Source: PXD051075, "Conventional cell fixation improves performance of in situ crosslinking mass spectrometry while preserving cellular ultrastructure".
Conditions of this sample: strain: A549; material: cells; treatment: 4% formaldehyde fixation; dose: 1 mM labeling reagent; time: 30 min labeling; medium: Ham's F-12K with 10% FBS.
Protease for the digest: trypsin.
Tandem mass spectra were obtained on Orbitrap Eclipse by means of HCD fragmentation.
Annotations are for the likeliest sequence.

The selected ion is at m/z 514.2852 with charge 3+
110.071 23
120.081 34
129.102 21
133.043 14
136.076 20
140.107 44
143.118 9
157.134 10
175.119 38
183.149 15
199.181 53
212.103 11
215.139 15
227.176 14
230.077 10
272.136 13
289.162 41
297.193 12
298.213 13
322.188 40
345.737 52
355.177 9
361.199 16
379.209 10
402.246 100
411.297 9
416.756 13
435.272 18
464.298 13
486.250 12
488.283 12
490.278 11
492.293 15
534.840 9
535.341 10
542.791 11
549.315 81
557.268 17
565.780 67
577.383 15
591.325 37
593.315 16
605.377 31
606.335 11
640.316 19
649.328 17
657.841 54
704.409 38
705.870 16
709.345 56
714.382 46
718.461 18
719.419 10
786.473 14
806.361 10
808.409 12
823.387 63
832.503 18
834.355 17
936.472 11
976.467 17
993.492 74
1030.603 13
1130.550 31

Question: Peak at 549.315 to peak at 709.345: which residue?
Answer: The interval measures 160.030 and matches cysteine (C) with carbamidomethylation, residue mass 160.031.

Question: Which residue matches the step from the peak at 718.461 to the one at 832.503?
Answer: A residue mass of 114.043, that of asparagine (N), matches the observed gap of 114.042.

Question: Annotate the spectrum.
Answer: 402.246 y3; 549.315 y4; 993.492 y8; 565.780 y9++; 823.387 y6; 709.345 y5; 657.841 y10++; 199.181 a2; 714.382 y11++; 289.162 y2; 322.188 internal K[Propionyl]H; 175.119 y1; 120.081 Imm-F; 1130.550 y9; 605.377 b5; 110.071 Imm-H; 832.503 b7; 435.272 internal LK[Propionyl]H; 718.461 b6; 557.268 y9-NH3++; 649.328 y10-NH3++; 976.467 y8-NH3; 705.870 y11-NH3++; 492.293 internal LK[Propionyl]HG; 577.383 a5; 133.043 Imm-C(cam); 227.176 b2; 298.213 internal LK[Propionyl]; 272.136 y2-NH3; 416.756 b7++; 936.472 y7; 806.361 y6-NH3; 379.209 internal K[Propionyl]HG; 411.297 b3; 355.177 y5++

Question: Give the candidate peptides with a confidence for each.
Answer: ILK[Propionyl]HGINC[Carbamidomethyl]FINR
Assignment confidence: 90%

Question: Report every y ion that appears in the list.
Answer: y1, y2, y3, y4, y5, y6, y7, y8, y9, y10 and y11.

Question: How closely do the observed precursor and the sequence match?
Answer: The calculated m/z is 514.2854, so the error is -0.4 ppm.

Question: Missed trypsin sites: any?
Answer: Count: 0.